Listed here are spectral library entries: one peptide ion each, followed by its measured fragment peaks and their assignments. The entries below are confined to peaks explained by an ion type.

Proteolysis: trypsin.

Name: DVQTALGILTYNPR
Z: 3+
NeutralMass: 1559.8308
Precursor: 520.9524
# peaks
136.076(0.71) <Imm-Y>; 175.120(0.27) <y1>; 187.108(0.75) <a2>; 215.103(0.15) <b2>
255.145(0.14) <y2-NH3>; 272.172(0.15) <y2>; 386.215(0.24) <y3>; 549.278(0.56) <y4>
650.328(1.00) <y5>; 685.345(0.26) <b7>; 763.411(0.57) <y6>
How sure: 0.99

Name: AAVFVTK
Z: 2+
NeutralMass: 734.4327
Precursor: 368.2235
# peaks
72.081(1.00) <Imm-V>; 74.061(0.05) <Imm-T>; 84.081(0.15) <Imm-K-NH3>; 115.087(0.65) <a2>
120.081(0.29) <Imm-F>; 129.102(0.28) <y1-H2O>; 130.087(0.09) <y1-NH3>; 143.081(0.50) <b2>
147.113(0.21) <y1>; 201.122(0.07) <int. VT>; 219.149(0.15) <int. VF-CO>; 230.149(0.08) <y2-H2O>
242.149(0.08) <b3>; 247.143(0.14) <int. VF>; 248.161(0.37) <y2>; 297.186(0.03) <y5++>
346.214(0.03) <int. VFV>; 347.229(0.20) <y3>; 494.297(0.38) <y4>; 593.366(0.27) <y5>
664.400(0.05) <y6>
How sure: 0.99